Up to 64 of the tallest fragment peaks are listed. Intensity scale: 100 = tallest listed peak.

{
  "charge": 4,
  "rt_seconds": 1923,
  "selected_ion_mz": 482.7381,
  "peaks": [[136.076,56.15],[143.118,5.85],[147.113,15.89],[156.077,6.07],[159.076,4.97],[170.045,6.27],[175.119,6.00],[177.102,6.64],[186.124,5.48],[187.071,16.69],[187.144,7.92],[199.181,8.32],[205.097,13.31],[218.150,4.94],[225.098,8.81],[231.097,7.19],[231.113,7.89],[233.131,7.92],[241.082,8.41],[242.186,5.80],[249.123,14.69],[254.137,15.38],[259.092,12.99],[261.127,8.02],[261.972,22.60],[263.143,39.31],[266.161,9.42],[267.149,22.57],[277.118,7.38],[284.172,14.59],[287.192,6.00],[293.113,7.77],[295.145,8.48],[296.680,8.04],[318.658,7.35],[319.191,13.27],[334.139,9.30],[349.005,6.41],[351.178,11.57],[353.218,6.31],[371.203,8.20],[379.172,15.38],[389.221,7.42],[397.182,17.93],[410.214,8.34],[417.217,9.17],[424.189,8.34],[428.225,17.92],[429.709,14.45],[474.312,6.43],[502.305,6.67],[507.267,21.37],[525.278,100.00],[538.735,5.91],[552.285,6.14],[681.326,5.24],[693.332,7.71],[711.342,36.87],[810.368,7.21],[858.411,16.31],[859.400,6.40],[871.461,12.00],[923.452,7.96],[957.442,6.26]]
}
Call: IKM[Oxidation]LYEEFFGEPGSHK
Chance of being right: 99%
Alternative assignments: none found
Modifications: oxidation on M3
Precursor mass error: +2.4 ppm
Share of listed intensity explained: 75%
Bond coverage: 11 of 15
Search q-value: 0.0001
Species: Acetivibrio thermocellus
Order taken from the database: I1-K2, Y5-E7, G10-E11
Ions assigned:
525.278,y5
136.076,immonium Y
263.143,y5^2
711.342,y7
267.149,internal FF-CO
507.267,y5-H2O
428.225,y4
187.071,internal GE
858.411,y8
147.113,y1
254.137,y5-H2O^2
379.172,internal PGSH
249.123,internal EF-CO
284.172,y2
429.709,y8^2
205.097,internal FG
259.092,internal EE
266.161,y2-H2O
334.139,internal FGE
225.098,internal SH
295.145,internal FF
241.082,internal EE-H2O
410.214,y4-H2O
424.189,internal M[Oxidation]LY
371.203,y3
261.127,internal M[Oxidation]L
923.452,b7
233.131,internal M[Oxidation]L-CO
293.113,internal YE
693.332,y7-H2O
389.221,b3
277.118,internal EF
318.658,y6-H2O^2
231.097,internal EE-CO
502.305,b4
177.102,y3-H2O^2
474.312,a4
552.285,internal KM[Oxidation]LY
242.186,b2
159.076,internal GE-CO

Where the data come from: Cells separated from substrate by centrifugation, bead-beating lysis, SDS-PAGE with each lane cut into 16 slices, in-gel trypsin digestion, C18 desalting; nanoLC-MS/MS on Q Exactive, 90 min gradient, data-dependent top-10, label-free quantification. Sample conditions: organism: SEM1b microbial consortium (Ruminiclostridium thermocellum, Coprothermobacter proteolyticus, Methanothermobacter thermautotrophicus and others); material: cells from culture; medium: spruce cellulose medium; time: 23 h. Proteins were subjected to digestion with trypsin. Instrument: Q Exactive (fragmentation by HCD).